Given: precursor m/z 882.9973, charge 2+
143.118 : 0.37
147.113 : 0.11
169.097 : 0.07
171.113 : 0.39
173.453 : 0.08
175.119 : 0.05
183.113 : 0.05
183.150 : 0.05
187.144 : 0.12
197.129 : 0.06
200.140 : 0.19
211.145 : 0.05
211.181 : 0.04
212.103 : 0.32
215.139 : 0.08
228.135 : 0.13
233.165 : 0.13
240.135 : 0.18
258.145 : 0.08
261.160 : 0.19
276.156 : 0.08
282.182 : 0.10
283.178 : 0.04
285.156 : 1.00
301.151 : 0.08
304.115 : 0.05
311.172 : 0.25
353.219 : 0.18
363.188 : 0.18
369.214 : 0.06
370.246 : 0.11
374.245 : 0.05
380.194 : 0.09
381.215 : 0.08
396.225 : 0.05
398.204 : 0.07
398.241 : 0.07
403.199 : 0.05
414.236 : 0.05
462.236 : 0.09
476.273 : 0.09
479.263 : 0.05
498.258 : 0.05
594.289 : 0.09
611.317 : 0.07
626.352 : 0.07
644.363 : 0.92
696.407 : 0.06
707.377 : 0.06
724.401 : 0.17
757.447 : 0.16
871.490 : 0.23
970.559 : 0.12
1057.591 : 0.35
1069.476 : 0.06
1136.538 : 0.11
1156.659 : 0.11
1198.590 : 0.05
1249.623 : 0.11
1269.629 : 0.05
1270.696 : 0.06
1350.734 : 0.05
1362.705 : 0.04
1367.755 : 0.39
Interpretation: GINLPNVSVNLPALSEK (99%)
Mods: none
Chemical formula: C78H133N21O25
Theoretical neutral mass: 1763.9781 Da
Mass error: +1.1 ppm
Backbone bonds with an ion: 14 of 16
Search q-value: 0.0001
Precursor neutral mass: 1763.980 Da
Order not fixed by the main ion series: G1-I2, P12-A13
Fragment annotation: {"b3": 285.156, "y6": 644.363, "y13": 1367.755, "b2": 171.113, "a2": 143.118, "y10": 1057.591, "internal-PN": 212.103, "internal-PNV": 311.172, "y8": 871.490, "internal-IN-CO": 200.140, "y3": 363.188, "y7": 757.447, "internal-IN": 228.135, "y9": 970.559, "y11": 1156.659, "y1": 147.113, "a4": 370.246, "internal-LPA": 282.182, "y4": 476.273, "b4-NH3": 381.215, "y2-H2O": 258.145, "internal-NVS": 301.151, "y2": 276.156, "y6-H2O": 626.352, "internal-PA": 169.097, "internal-PNVSVN": 611.317, "internal-PNVS": 398.204, "b4": 398.241, "internal-PALS": 369.214, "y12": 1270.696, "internal-PALSE": 498.258, "internal-LP": 211.145, "internal-LP-CO": 183.150, "internal-SVNL": 414.236, "y13-NH3": 1350.734, "internal-NLPA": 396.225}

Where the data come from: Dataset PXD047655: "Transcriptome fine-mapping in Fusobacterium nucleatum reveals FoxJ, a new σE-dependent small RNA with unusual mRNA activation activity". The material is from Fusobacterium nucleatum subsp. nucleatum ATCC 23726. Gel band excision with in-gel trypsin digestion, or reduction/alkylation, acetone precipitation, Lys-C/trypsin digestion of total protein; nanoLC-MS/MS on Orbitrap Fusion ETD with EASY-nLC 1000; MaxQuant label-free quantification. Recorded for this sample: strain: ATCC 23726; material: cells; genome: NZ_CP028109.1. The sample was digested using trypsin. MS2 spectra: HCD, acquired on Orbitrap Fusion.